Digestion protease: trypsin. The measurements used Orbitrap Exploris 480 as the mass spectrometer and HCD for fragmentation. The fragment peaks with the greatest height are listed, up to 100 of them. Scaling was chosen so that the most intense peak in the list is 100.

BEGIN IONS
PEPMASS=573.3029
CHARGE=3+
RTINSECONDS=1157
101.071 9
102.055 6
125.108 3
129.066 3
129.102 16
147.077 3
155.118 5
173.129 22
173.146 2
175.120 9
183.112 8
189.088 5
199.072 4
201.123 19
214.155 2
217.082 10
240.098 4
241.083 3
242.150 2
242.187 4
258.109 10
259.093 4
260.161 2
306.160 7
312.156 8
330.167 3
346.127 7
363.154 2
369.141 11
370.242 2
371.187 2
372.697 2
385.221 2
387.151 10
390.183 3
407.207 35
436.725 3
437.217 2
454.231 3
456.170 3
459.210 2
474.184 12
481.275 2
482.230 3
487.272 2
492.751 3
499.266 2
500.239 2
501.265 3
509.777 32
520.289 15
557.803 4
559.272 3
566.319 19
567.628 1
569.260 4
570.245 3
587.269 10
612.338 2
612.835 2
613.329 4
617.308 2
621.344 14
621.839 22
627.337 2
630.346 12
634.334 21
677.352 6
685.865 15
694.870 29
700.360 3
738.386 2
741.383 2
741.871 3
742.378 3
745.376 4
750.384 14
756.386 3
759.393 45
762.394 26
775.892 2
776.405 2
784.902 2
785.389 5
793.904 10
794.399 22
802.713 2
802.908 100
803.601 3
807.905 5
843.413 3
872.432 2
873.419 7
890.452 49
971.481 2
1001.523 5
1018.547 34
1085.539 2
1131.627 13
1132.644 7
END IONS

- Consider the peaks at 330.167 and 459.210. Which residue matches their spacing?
  The difference is 129.043, which corresponds to glutamate (E), residue mass 129.043.

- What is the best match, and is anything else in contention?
  - LSEEQIKQQNITMR (prob. 0.99)

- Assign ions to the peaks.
  Imm-Q = 101.071 | Imm-E = 102.055 | a2 = 173.129 | y1 = 175.120 | b2-H2O = 183.112 | int. SE-CO = 189.088 | int. SE-H2O = 199.072 | b2 = 201.123 | int. QI-CO = 214.155 | int. SE = 217.082 | int. EQ-H2O = 240.098 | int. EE-H2O = 241.083 | int. QI = 242.150 | int. IK = 242.187 | int. EQ = 258.109 | int. EE = 259.093 | y2 = 306.160 | b3-H2O = 312.156 | b3 = 330.167 | int. SEE = 346.127 | int. EEQ-H2O = 369.141 | y6-H2O 2+ = 372.697 | int. KQQ = 385.221 | int. EEQ = 387.151 | y3-NH3 = 390.183 | y3 = 407.207 | y7-H2O 2+ = 436.725 | y7-NH3 2+ = 437.217 | b4 = 459.210 | int. SEEQ = 474.184 | int. KQQN = 499.266 | int. EEQI = 500.239 | y8-NH3 2+ = 501.265 | y8 2+ = 509.777 | y4 = 520.289 | y9-NH3 2+ = 557.803 | a5 = 559.272 | y9 2+ = 566.319 | precursor-NH3 3+ = 567.628 | b5-H2O = 569.260 | b5-NH3 = 570.245 | b5 = 587.269 | y5-NH3 = 617.308 | y10-H2O 2+ = 621.344 | y10-NH3 2+ = 621.839 | y10 2+ = 630.346 | y5 = 634.334 | y11-H2O 2+ = 685.865 | y11 2+ = 694.870 | y12-H2O 2+ = 750.384 | y12 2+ = 759.393 | y6 = 762.394 | y13-H2O 2+ = 793.904 | y13-NH3 2+ = 794.399 | y13 2+ = 802.908 | y7-NH3 = 873.419 | y7 = 890.452 | y8-NH3 = 1001.523 | y8 = 1018.547 | y9 = 1131.627

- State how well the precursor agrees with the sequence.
  That is an error of +2.3 ppm, since the calculated m/z is 573.3016.